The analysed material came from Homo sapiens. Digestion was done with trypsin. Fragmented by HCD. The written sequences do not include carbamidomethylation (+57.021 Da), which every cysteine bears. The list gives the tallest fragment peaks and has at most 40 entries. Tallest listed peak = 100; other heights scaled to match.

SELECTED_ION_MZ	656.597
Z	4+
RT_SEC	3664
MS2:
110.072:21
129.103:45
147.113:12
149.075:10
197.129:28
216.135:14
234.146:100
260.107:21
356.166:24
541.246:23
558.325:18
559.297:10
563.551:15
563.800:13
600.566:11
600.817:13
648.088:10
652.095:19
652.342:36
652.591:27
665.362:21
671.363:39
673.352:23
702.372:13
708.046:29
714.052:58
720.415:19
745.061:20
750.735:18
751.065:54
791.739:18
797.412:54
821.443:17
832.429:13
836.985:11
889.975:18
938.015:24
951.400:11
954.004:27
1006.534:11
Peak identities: 147.113 y1 +K | 234.146 y2 +S | 836.985 y13^2 | 558.325 y13^3 | 938.015 y15^2 +SD | 1006.534 y16^2 +H | 671.363 y16^3 | 714.052 y18^3 +GA | 600.566 y20^4 +MQ | 356.166 b3 +[Gln->pyro-Glu]-QIM | 541.246 b5 +QG | 951.400 b9 | 797.412 b20^3 | 129.103 y1-H2O | 216.135 y2-H2O | 197.129 a2 | 652.095 parent-H2O^4 | 652.342 parent-NH3^4 | 260.107 int MQ | 110.072 Imm-H | 600.817 y20^4 M+1 | 652.591 parent-NH3^4 M+1
Candidate: [Gln->pyro-Glu]-QIMQGAHSDFIVRLYRTFKDSK
Estimated confidence: 90%
Mods: cyclisation to pyroglutamate on the N-terminus
Explained intensity: 64%
Backbone bonds with an ion: 9 of 21
From protein: cGMP-dependent protein kinase 1 (PRKG1, Q13976)
Taxon: Homo sapiens
Observed mass: 2622.359 Da